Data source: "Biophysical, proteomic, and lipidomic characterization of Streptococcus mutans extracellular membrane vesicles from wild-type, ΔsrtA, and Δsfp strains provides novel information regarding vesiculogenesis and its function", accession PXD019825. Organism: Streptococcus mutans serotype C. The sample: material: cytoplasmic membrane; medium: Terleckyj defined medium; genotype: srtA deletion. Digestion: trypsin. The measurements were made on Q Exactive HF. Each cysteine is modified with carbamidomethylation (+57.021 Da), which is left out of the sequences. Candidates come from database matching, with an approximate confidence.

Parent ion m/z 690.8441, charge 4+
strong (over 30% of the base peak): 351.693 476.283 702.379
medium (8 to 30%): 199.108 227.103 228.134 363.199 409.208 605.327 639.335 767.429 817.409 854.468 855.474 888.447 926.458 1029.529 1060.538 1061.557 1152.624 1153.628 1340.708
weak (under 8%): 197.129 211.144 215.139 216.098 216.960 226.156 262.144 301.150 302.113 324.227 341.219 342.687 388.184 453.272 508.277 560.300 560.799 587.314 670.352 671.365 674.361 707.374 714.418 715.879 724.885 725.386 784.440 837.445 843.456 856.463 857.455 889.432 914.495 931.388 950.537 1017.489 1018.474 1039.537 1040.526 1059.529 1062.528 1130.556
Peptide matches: {"TAQSWDNQVDFKPLLEADPEITSR": "high"}
Modifications: none
Formula: C121H186N32O42
Backbone bonds with an ion: 11 of 23
Protein: Adenylosuccinate lyase (purB, P72478)
Observed mass: 2759.347 Da
Peak labels:
197.129,int IT-H2O
199.108,int PE-CO
211.144,int PL
215.139,int IT
216.098,int QS
226.156,int KP
227.103,int PE
228.134,int QV
301.150,b3
302.113,int WD
324.227,int PLL
342.687,y6-H2O++
351.693,y6++
363.199,y3
388.184,b4
409.208,y7++
453.272,int PLLE
476.283,y4
587.314,y5-H2O
605.327,y5
639.335,int PLLEAD
702.379,y6
817.409,y7
888.447,y8
931.388,b8
1017.489,y9
1340.708,y12